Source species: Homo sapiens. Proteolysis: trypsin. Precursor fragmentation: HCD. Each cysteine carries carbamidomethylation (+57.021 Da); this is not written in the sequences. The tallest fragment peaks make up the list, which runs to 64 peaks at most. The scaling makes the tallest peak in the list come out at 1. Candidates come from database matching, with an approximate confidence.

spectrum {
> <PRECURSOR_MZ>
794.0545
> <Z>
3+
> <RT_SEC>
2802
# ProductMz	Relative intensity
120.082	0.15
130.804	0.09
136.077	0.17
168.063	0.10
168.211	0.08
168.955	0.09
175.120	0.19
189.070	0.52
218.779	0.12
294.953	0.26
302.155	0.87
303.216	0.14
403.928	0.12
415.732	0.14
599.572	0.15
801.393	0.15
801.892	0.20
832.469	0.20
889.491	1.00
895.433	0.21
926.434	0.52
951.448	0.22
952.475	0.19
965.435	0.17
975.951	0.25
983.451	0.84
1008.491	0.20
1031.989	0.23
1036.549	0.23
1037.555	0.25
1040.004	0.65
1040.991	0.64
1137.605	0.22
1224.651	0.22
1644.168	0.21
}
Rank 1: MGILNSYTM[+15.9949]ESTFGGSTLGNKR (confidence 99%)
Modifications: oxidation on M9
Molecular formula: C100H162N28O35S2
Error: +9.1 ppm
Bonds covered: 12 of 21
Protein: Cytosolic carboxypeptidase 2 (AGBL2, Q5U5Z8)
Order taken from the database: M1-G2, S6-Y7, T8-E10, G15-N20
Explained peaks: 120.082 = immonium F, 136.077 = immonium Y, 175.120 = y1, 189.070 = b2, 302.155 = b3, 303.216 = y2, 801.393 = y15^2+, 801.892 = y15^2+ M+1, 832.469 = y8, 889.491 = y9, 926.434 = y17^2+, 983.451 = y18^2+, 1036.549 = y10, 1037.555 = y10 M+1, 1040.004 = y19^2+, 1137.605 = y11, 1224.651 = y12